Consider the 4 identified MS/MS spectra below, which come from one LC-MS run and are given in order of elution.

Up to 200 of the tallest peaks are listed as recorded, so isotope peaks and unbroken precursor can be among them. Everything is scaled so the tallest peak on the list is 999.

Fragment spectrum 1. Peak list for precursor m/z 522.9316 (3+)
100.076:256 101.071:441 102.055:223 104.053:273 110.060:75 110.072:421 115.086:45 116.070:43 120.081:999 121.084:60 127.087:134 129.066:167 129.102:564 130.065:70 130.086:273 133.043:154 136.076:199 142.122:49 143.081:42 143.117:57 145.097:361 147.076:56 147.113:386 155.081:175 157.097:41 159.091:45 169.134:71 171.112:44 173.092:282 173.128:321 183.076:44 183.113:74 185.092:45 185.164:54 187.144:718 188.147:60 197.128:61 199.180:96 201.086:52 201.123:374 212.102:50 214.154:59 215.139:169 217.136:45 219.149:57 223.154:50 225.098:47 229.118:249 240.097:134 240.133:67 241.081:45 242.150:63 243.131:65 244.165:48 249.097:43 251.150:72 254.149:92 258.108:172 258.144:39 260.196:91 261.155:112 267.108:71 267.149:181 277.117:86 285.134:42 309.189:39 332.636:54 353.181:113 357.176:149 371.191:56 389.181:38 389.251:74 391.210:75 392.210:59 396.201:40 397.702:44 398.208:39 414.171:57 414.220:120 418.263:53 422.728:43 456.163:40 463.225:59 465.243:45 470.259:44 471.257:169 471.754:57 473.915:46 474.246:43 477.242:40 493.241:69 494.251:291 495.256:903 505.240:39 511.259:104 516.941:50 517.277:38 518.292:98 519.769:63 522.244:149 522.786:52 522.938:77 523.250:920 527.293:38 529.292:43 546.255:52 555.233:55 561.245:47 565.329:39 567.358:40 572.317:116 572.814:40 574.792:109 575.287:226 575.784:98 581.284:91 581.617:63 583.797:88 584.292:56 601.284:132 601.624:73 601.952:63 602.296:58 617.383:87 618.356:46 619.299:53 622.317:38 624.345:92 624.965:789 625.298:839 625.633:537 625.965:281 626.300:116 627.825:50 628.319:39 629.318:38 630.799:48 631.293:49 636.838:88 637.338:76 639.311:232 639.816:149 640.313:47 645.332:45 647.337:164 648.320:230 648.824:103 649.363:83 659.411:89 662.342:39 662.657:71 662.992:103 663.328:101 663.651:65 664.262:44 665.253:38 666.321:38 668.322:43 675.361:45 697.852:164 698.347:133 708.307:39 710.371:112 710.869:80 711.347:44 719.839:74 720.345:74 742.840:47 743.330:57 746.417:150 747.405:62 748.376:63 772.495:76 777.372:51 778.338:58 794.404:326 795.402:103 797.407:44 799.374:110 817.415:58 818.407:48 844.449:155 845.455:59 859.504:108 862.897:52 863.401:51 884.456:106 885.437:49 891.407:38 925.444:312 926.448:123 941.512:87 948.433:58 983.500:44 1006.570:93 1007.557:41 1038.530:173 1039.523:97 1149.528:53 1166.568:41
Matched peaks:
- y1 +K, 147.113
- y2 +N, 261.155
- y3 +K, 389.251
- y4 +E, 518.292
- y5 +E, 647.337
- y6 +F, 794.404
- y6++, 397.702
- y7 +M, 925.444
- y7++, 463.225
- y8 +L, 1038.530
- y8++, 519.769
- y9++ +Q, 583.797
- y10++ +E, 648.320
- y11++ +V, 697.852
- y12++ +T, 748.376
- b2 +AT, 173.092
- y1-H2O, 129.102
- y1-NH3, 130.086
- y6-NH3, 777.372
- y9-H2O++, 574.792
- y9-NH3++, 575.287
- y10-H2O++, 639.311
- b2-H2O, 155.081
- b3-H2O, 254.149
- a2, 145.097
- a3, 244.165
- int. EQL-H2O, 353.181
- int. VEQ, 357.176
- int. EQL, 371.191
- int. VEQL, 470.259
- imm. Q, 101.071
- imm. E, 102.055
- imm. M, 104.053
- imm. F, 120.081
- imm. F isotope, 121.084
- y6++ isotope, 398.208
- y9-NH3++ isotope, 575.784
- y10-H2O++ isotope, 639.816
- y10-H2O++ 2nd isotope, 640.313
- y10++ isotope, 648.824
- y11++ isotope, 698.347
- y6 isotope, 795.402
- y7 isotope, 926.448
Match: ATVEQLMFEEKNK - 99%
Precursor mass error: -1.9 ppm | Matched intensity: 32% | Source protein: Rab GTPase-binding effector protein 1 (RABEP1, Q15276)

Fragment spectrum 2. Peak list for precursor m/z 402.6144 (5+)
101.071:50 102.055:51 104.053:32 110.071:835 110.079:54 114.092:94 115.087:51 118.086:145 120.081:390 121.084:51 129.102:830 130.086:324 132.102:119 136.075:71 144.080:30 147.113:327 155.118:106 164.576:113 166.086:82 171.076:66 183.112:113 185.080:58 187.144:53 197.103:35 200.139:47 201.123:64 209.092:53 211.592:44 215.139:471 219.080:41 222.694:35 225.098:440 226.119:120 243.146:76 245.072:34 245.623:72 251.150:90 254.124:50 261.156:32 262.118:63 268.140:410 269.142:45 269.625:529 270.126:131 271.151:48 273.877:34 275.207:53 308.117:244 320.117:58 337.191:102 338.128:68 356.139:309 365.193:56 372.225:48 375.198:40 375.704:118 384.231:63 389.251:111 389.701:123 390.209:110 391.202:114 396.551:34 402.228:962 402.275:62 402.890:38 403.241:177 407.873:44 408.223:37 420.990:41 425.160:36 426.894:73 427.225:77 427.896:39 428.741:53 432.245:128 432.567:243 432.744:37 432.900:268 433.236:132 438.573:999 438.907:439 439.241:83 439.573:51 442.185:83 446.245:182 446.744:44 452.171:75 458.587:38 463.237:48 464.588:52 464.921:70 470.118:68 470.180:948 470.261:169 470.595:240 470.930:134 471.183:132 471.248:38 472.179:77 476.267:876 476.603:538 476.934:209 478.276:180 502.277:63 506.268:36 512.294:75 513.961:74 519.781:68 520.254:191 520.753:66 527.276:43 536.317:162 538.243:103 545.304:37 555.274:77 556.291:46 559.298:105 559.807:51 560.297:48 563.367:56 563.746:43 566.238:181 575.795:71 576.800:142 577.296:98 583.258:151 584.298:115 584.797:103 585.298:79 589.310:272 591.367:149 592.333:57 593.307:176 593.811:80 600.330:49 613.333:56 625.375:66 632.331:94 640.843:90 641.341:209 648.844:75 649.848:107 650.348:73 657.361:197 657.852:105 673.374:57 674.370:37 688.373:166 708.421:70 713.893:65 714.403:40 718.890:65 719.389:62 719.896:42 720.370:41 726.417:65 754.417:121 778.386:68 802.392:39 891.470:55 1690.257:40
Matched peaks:
- y1 +K, 147.113
- y2 +K, 275.207
- y3 +N, 389.251
- y4 +F, 536.317
- y5 +H, 673.374
- y5++, 337.191
- y9++, 600.330
- y10++ +N, 657.361
- y10+++, 438.573
- y11++ +L, 713.893
- y11+++, 476.267
- y12+++ +I, 513.961
- b2 +HS, 225.098
- b3 +M, 356.139
- b4 +N, 470.180
- b5 +I, 583.258
- y1-H2O, 129.102
- y1-NH3, 130.086
- y3-NH3, 372.225
- y10-NH3++, 648.844
- b3-H2O, 338.128
- b4-H2O, 452.171
- b5-NH3, 566.238
- b13-NH3++, 802.392
- a2, 197.103
- a4, 442.185
- int. SM, 219.080
- int. NK, 243.146
- int. FN, 262.118
- int. NR, 271.151
- int. LNR, 384.231
- int. NRIQ, 512.294
- imm. Q, 101.071
- imm. E, 102.055
- imm. M, 104.053
- imm. H, 110.071
- imm. F, 120.081
- imm. F isotope, 121.084
- y10+++ isotope, 438.907
- y10+++ 2nd isotope, 439.241
- y10+++ 3rd isotope, 439.573
- y11+++ isotope, 476.603
- y11+++ 2nd isotope, 476.934
Match: HSMNILNRIQEHFNKK - 99%
Precursor mass error: -3.4 ppm | Matched intensity: 44%

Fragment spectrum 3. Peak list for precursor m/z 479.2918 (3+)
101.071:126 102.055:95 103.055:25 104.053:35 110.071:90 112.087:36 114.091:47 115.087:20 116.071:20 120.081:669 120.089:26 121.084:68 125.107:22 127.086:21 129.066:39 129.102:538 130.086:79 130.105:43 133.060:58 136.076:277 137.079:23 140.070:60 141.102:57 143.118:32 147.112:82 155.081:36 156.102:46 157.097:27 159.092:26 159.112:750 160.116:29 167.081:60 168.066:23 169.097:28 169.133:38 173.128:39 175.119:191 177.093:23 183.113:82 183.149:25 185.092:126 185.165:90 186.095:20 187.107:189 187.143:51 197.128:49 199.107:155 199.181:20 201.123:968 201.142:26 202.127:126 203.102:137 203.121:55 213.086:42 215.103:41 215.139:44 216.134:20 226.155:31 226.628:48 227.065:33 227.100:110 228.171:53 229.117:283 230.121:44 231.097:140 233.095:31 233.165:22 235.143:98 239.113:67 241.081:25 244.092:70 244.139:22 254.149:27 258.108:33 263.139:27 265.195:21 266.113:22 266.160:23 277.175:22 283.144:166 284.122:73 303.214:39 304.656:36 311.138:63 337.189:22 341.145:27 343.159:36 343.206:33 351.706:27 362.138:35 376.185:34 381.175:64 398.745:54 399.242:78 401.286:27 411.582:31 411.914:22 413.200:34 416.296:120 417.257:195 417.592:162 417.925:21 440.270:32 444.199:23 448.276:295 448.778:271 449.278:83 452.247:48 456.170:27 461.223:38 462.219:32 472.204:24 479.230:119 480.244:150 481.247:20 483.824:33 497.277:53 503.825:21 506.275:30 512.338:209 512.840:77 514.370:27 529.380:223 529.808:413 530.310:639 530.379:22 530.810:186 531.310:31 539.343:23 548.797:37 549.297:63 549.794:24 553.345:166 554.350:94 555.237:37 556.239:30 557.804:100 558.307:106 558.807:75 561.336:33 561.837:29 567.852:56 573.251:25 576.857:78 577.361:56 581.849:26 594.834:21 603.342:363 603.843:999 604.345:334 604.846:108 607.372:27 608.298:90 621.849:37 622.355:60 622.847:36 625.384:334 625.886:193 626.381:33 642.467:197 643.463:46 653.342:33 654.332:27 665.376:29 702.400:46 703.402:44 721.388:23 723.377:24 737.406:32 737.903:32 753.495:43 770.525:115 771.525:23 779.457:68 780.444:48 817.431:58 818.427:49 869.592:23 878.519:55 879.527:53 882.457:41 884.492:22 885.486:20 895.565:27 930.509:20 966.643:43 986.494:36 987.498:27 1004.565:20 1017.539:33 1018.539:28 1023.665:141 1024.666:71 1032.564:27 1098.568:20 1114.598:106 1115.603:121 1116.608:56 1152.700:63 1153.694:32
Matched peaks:
- y1 +K, 147.112
- y2 +R, 303.214
- y3 +I, 416.296
- y4 +L, 529.380
- y4++, 265.195
- y5 +L, 642.467
- y6 +Q, 770.525
- y7 +V, 869.592
- y8 +P, 966.643
- y8++, 483.824
- y9 +G, 1023.665
- y9++, 512.338
- y10 +E, 1152.700
- y10++, 576.857
- y11++ +P, 625.384
- y11+++, 417.257
- b2 +SV, 187.107
- b4 +PE, 413.200
- y1-H2O, 129.102
- y1-NH3, 130.086
- y6-NH3, 753.495
- y9-NH3++, 503.825
- y10-H2O++, 567.852
- b2-H2O, 169.097
- a2, 159.112
- int. GPV, 254.149
- int. PEG-H2O, 266.113
- int. PEG, 284.122
- int. PEGP, 381.175
- int. PEGPV, 480.244
- int. PEGPVQ, 608.298
- imm. Q, 101.071
- imm. E, 102.055
- imm. R-NH3, 112.087
- y1-H2O isotope, 130.105
- a2 isotope, 160.116
- y11+++ isotope, 417.592
- y11+++ 2nd isotope, 417.925
- int. PEGPV isotope, 481.247
- y9++ isotope, 512.840
- y4 isotope, 530.379
- y10++ isotope, 577.361
- y11++ isotope, 625.886
- y6 isotope, 771.525
- y9 isotope, 1024.666
- y10 isotope, 1153.694
Match: SVPEGPVQLLIRK - 99%
Precursor mass error: -1.6 ppm | Matched intensity: 29% | Source protein: PDZ domain-containing protein 2 (PDZD2, O15018)

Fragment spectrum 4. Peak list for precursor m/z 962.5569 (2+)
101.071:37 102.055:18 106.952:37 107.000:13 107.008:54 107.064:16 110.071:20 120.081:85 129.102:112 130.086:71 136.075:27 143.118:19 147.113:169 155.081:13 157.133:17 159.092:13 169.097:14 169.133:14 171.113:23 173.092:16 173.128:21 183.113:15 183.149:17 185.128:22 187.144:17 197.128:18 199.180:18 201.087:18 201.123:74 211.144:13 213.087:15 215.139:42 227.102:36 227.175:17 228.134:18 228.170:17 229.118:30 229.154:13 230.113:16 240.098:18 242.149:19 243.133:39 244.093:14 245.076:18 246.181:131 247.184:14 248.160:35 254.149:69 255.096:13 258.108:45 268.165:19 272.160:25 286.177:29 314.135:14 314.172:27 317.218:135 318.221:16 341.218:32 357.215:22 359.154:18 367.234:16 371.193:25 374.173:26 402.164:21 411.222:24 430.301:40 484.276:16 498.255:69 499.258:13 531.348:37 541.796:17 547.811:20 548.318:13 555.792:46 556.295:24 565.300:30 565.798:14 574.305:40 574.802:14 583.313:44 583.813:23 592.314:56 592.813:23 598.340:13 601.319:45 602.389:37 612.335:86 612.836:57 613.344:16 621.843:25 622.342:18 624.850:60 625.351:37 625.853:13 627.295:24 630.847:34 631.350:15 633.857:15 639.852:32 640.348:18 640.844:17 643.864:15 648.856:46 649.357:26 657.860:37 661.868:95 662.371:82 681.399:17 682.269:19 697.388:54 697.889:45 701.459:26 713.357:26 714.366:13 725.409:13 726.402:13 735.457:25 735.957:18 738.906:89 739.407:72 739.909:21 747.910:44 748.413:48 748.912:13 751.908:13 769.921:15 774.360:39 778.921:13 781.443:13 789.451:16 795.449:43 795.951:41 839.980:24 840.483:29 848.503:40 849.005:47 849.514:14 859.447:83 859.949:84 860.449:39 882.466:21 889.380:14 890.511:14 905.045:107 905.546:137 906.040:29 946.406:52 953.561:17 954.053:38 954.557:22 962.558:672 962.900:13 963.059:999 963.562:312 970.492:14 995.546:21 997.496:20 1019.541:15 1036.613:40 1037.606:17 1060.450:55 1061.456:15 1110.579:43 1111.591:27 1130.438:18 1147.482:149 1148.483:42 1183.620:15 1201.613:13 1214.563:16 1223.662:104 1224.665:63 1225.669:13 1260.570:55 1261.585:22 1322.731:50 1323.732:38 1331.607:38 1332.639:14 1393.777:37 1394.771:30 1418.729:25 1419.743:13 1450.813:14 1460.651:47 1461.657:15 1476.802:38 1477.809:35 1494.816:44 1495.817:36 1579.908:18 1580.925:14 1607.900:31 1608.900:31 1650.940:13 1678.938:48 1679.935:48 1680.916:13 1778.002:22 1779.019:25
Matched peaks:
- y1 +K, 147.113
- y2 +V, 246.181
- y3 +A, 317.218
- y4 +I, 430.301
- y5 +T, 531.348
- y6 +A, 602.389
- y7 +V, 701.459
- y14++, 735.457
- y16++ +PE, 848.503
- y17++ +L, 905.045
- b2 +DL, 229.118
- b8, 882.466
- b9 +D, 997.496
- b10 +L, 1110.579
- b10++, 555.792
- b11 +I, 1223.662
- b11++, 612.335
- b12 +V, 1322.731
- b12++, 661.868
- b13 +A, 1393.777
- b13++, 697.388
- b14 +T, 1494.816
- b14++, 747.910
- b15 +I, 1607.900
- b16 +A, 1678.938
- b17 +V, 1778.002
- y1-H2O, 129.102
- y1-NH3, 130.086
- y2-H2O, 228.170
- y2-NH3, 229.154
- b14-H2O, 1476.802
- b14-H2O++, 738.906
- b15-H2O++, 795.449
- a2, 201.123
- a15, 1579.908
- a16, 1650.940
- prec-H2O++, 953.561
- prec-NH3++, 954.053
- prec++, 962.558
- int. VA-CO, 143.118
- int. AT-H2O, 155.081
- int. AL-CO, 157.133
- int. VA, 171.113
- int. AT, 173.092
- int. LP-CO, 183.149
- int. AL, 185.128
- int. TI-CO, 187.144
- int. TI-H2O, 197.128
- int. LI-CO, 199.180
- int. LP, 211.144
- int. TI, 215.139
- int. PE, 227.102
- int. LI, 227.175
- int. SAL-H2O, 254.149
- int. ATI-H2O, 268.165
- int. SAL, 272.160
- int. ATI, 286.177
- int. PES, 314.135
- int. ATIA, 357.215
- int. PESAL, 498.255
- imm. E, 102.055
- y2 isotope, 247.184
- y3 isotope, 318.221
- int. PESAL isotope, 499.258
- b10++ isotope, 556.295
- b11++ isotope, 612.836
- b12++ isotope, 662.371
- b13++ isotope, 697.889
- y14++ isotope, 735.957
- b14-H2O++ isotope, 739.407
- b14-H2O++ 2nd isotope, 739.909
- b14++ isotope, 748.413
- b14++ 2nd isotope, 748.912
- b15-H2O++ isotope, 795.951
- y16++ isotope, 849.005
- y16++ 2nd isotope, 849.514
- y17++ isotope, 905.546
- y17++ 2nd isotope, 906.040
- prec-NH3++ isotope, 954.557
- prec++ isotope, 963.059
- prec++ 2nd isotope, 963.562
- b10 isotope, 1111.591
- b11 isotope, 1224.665
- b11 2nd isotope, 1225.669
- b12 isotope, 1323.732
- b13 isotope, 1394.771
- b14-H2O isotope, 1477.809
- b14 isotope, 1495.817
- a15 isotope, 1580.925
- b15 isotope, 1608.900
- b16 isotope, 1679.935
- b17 isotope, 1779.019
Match: DLPESALRDLIVATIAVK - 99%
Precursor mass error: -2.5 ppm | Matched intensity: 66% | Source protein: Bifunctional purine biosynthesis protein ATIC (ATIC, P31939)

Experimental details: The sample was obtained from Homo sapiens. Recorded for this sample: material: brain; extract: sarkosyl-insoluble fraction; method: label-free LC-MS/MS, Q Exactive Plus. The enzyme used for digestion was trypsin. The fragmentation method was HCD.